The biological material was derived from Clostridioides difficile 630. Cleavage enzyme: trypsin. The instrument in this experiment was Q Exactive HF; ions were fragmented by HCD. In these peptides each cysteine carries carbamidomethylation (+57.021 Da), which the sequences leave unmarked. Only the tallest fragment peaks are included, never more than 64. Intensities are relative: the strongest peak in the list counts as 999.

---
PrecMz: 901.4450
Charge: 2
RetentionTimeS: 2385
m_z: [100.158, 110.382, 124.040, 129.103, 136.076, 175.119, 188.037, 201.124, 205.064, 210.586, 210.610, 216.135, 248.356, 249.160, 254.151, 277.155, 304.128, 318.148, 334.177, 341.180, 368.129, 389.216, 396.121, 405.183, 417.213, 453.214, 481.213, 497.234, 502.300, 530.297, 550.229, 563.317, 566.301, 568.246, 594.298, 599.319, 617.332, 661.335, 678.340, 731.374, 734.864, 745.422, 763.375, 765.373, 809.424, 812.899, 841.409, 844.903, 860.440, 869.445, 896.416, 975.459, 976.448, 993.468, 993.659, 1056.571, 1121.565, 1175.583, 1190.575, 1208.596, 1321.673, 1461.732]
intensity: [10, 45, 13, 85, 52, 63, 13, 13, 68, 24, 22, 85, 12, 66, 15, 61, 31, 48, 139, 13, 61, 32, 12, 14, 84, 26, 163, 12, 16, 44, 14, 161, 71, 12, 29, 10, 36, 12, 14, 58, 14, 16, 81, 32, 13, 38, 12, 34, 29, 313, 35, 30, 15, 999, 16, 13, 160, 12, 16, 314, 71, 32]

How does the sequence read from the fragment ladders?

A neutral mass of 1800.875 Da follows from the precursor at m/z 901.4450 with charge 2+.

The y-ion series, read from the C-terminus, with a start of 19.018 (water plus a proton):
y1 175.119: +156.101 = R
y ion 563.317: +388.198 = a stretch that the mass alone does not identify
y ion 678.340: +115.023 = D
y ion 765.373: +87.033 = S
y ion 896.416: +131.043 = M
y ion 993.468: +97.052 = P
y ion 1121.565: +128.097 = K
y ion 1208.596: +87.031 = S
y ion 1321.673: +113.077 = L/I
Last y ion to whole peptide (MH+): 480.21 = a stretch that the mass alone does not identify

b ladder from the N-terminus, baseline proton = 1.007:
b2 277.155: +276.148 = possibly L/I + Y (order not shown)
b3 334.177: +57.022 = G
b4 481.213: +147.036 = M(+15.99)
b5 594.298: +113.085 = L/I
b7 809.424: +215.126 = possibly K + S (order not shown)

Combined: <276.148>GM(ox)LSKPMSD<388.198>R. These steps give only the mass of each gap. Any L could be I.

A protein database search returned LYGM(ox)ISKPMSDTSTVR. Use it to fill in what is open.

276.148 = LY (calculated 276.147)
388.198 = TSTV (calculated 388.196)
Peptide mass: 1800.875 Da (calculated).

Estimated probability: 99%
What each peak is:
imm. Y	136.076
y1	175.119
int(IS)	201.124
int(GM(ox))	205.064
int(SK)	216.135
a2	249.160
b2	277.155
int(GM(ox)I)	318.148
b3	334.177
int(YGM(ox))	368.129
int(GM(ox)IS)	405.183
b4-64	417.213
a4	453.214
b4	481.213
y9(2+)	497.234
b5-64	530.297
y5	563.317
a5	566.301
b5	594.298
b6-64	617.332
y6	678.340
y14-64(2+)	731.374
y13(2+)	734.864
b7-64	745.422
y14(2+)	763.375
y7	765.373
b7	809.424
y15(2+)	844.903
parent-64(2+)	869.445
y8	896.416
y9-18	975.459
y9-17	976.448
y9	993.468
y10	1121.565
b11-64	1175.583
y11-18	1190.575
y11	1208.596
y12	1321.673
y14-64	1461.732